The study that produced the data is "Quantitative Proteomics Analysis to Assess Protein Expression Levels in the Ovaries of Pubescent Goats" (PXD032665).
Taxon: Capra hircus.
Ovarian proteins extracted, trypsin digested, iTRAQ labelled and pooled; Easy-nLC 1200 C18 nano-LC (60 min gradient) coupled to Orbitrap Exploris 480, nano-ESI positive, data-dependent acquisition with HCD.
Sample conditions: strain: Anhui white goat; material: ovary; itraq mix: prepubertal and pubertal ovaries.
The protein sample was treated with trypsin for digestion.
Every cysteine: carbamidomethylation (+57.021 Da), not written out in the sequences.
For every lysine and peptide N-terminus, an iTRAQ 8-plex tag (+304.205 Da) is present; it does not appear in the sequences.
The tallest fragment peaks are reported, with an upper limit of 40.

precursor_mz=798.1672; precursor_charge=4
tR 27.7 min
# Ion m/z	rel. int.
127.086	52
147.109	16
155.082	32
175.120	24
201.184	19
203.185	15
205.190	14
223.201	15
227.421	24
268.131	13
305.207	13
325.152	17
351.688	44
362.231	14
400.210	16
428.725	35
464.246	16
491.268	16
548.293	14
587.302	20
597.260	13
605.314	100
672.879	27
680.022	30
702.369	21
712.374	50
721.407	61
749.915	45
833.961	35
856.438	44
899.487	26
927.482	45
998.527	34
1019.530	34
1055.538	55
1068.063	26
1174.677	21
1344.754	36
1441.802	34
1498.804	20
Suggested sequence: GEGGPPGAAGPP(ox)GGSGPAGPP(ox)GPQGVKGER
Match probability: 65%
Observed mass: 3188.640 Da
Explained peaks: {"127.086": "int. GP-28", "155.082": "int. GP", "175.120": "y_1", "268.131": "int. GPP(ox)", "325.152": "int. GPP(ox)G", "362.231": "b_1", "491.268": "b_2", "548.293": "b_3", "587.302": "b_4-18", "605.314": "b_4", "672.879": "y_10^2", "680.022": "y_19^3", "702.369": "b_5", "712.374": "y_20^3", "721.407": "y_11^2", "749.915": "y_12^2", "833.961": "y_14^2", "856.438": "b_7", "899.487": "a_8", "927.482": "b_8", "998.527": "b_9", "1019.530": "y_19^2", "1055.538": "b_10", "1068.063": "y_20^2", "1174.677": "y_8", "1344.754": "y_10", "1441.802": "y_11", "1498.804": "y_12"}